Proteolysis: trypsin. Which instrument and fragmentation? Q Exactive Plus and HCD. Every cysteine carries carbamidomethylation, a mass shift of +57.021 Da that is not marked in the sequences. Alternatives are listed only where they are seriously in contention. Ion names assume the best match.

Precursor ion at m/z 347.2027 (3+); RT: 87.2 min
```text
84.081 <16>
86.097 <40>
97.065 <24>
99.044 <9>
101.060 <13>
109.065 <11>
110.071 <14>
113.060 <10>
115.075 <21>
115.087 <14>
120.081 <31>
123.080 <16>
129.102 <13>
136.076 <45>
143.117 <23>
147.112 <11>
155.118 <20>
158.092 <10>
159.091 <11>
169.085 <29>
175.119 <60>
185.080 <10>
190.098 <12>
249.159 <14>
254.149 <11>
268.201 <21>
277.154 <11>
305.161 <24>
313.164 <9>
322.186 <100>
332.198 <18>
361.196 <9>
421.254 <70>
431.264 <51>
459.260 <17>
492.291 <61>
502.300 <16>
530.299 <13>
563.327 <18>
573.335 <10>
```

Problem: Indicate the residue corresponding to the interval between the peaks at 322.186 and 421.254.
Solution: The distance between the peaks is 99.068, which fits the residue mass of valine (V), 99.068.

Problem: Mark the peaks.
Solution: 86.097 immonium L/I, 120.081 immonium F, 136.076 immonium Y, 158.092 y1-NH3, 175.119 y1, 249.159 a2, 277.154 b2, 305.161 y2-NH3, 322.186 y2, 421.254 y3, 459.260 b4-H2O, 492.291 y4, 530.299 b5-H2O, 563.327 y5

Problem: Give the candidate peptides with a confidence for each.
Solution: YLTVAAVFR
Estimated confidence: 99%

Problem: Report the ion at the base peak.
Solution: The signal at m/z 322.186 is annotated y2: the last 2 residues (FR), charge 1+.

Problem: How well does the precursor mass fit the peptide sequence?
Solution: That is an error of +0.1 ppm, since the calculated m/z is 347.2027.